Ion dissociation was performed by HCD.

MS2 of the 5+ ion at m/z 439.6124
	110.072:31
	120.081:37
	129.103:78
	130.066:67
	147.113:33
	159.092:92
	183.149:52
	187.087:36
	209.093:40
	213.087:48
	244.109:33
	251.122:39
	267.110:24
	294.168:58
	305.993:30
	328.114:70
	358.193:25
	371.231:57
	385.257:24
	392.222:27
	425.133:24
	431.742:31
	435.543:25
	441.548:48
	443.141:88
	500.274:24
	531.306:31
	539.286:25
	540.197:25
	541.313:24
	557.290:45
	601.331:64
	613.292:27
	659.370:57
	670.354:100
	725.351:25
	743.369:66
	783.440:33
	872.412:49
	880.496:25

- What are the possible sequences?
  KELEGWEPDDDPIEEHKK
ID confidence: 0.99

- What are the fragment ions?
  147.113 (y1), 541.313 (y4), 670.354 (y5), 783.440 (y6), 392.222 (y6++), 880.496 (y7), 294.168 (y7+++), 613.292 (y10++), 441.548 (y11+++), 371.231 (b3), 500.274 (b4), 557.290 (b5), 743.369 (b6), 872.412 (b7), 129.103 (y1-H2O), 431.742 (y7-H2O++), 539.286 (b5-H2O), 213.087 (internal PD), 244.109 (internal GW), 267.110 (internal EH), 328.114 (internal PDD), 443.141 (internal PDDD), 540.197 (internal PDDDP), 110.072 (immonium H), 159.092 (immonium W)

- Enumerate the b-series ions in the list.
  b3, b4, b5, b6 and b7.